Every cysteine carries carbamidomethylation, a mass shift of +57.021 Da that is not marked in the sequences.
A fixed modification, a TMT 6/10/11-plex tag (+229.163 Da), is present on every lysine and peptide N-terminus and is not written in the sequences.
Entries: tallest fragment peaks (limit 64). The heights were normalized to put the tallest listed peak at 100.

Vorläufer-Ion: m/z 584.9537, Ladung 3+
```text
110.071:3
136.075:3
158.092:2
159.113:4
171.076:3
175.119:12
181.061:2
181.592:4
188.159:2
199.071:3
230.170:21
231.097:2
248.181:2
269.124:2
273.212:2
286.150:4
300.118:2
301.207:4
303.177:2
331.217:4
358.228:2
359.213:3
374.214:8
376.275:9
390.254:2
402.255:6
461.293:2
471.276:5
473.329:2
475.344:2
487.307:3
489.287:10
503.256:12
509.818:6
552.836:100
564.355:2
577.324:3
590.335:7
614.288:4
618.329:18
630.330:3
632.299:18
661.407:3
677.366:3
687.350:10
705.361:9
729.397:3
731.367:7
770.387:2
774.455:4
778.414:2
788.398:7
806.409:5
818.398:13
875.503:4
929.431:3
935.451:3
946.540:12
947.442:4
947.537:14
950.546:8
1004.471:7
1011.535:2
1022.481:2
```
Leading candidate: ATSESTESVEEAQR
Conf.: 99%
Chemical formula: C67[13C]4H118N19[15N]O31 | Calculated mass: 1751.8376 Da | Mass error: +0.9 ppm | Matched intensity: 49% | Measured neutral mass: 1751.839 Da | Order taken from the database: none
Fragment annotation:
175.12 → y1
303.18 → y2
374.21 → y3
503.26 → y4
632.30 → y5
731.37 → y6
818.40 → y7
947.44 → y8
301.21 → b1
402.26 → b2
489.29 → b3
618.33 → b4
705.36 → b5
806.41 → b6
935.45 → b7
1022.48 → b8
158.09 → y1-NH3
286.15 → y2-NH3
614.29 → y5-H2O
929.43 → y8-H2O
471.28 → b3-H2O
687.35 → b5-H2O
788.40 → b6-H2O
1004.47 → b8-H2O
273.21 → a1
461.29 → a3
590.34 → a4
677.37 → a5
778.41 → a6
231.10 → internal TE
230.17 → intact tag

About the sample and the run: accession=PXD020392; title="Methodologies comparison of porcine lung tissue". Taxon: Sus scrofa domesticus. The study compares lung proteomes of control pigs and pigs that breathed hydrogen sulfide, using this as a test case for MS2, SPS-MS3 and real-time-search MS3 acquisition of TMT-labelled peptides. All conditions are pooled in one TMT 11-plex, so each run holds a mix of control and H2S samples and differs only in acquisition method. Experimental condition: material: lung tissue; tmt mix: control and hydrogen sulfide inhalation lung samples; fraction: fraction 4. Digestion protease: trypsin. The instrument in this experiment was Orbitrap Fusion Lumos; ions were fragmented by HCD.